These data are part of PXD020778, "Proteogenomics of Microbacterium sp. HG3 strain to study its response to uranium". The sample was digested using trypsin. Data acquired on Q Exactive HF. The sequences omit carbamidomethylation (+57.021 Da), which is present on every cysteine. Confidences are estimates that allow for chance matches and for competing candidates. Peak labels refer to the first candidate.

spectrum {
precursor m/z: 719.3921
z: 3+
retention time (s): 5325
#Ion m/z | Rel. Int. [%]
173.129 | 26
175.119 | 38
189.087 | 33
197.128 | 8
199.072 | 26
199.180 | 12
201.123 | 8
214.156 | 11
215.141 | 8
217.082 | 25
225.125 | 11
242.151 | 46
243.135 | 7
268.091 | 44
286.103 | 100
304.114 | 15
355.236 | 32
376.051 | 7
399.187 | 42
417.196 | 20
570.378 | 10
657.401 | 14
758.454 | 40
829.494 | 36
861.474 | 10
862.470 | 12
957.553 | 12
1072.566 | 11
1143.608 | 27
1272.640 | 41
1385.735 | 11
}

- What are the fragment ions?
  y1: 175.119
y5: 570.378
y6: 657.401
y7: 758.454
y8: 829.494
y9: 957.553
y10: 1072.566
y11: 1143.608
y12: 1272.640
y13: 1385.735
b2: 217.082
b3: 304.114
b4: 417.196
y16-H2O²⁺: 861.474
b2-H2O: 199.072
b3-H2O: 286.103
b4-H2O: 399.187
a2: 189.087
int(SL-CO): 173.129
int(PV): 197.128
int(SL): 201.123
int(IQ-CO): 214.156
int(LE-H2O): 225.125
int(IQ): 242.151
int(LE): 243.135
int(LIQ): 355.236

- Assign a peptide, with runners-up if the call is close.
  DTSLIQLLEADQATSPVAKR (0.99)

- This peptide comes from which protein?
  DEAD/DEAH box helicase (NMQ05_10520, A0ACD4B272, Microbacterium maritypicum), residues 97 to 116; number of other genes with the same peptide: 1.

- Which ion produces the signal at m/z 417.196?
  The identity of the m/z 417.196 peak is b4: the first 4 residues (DTSL), charge 1+.

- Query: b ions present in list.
  b2, b3 and b4.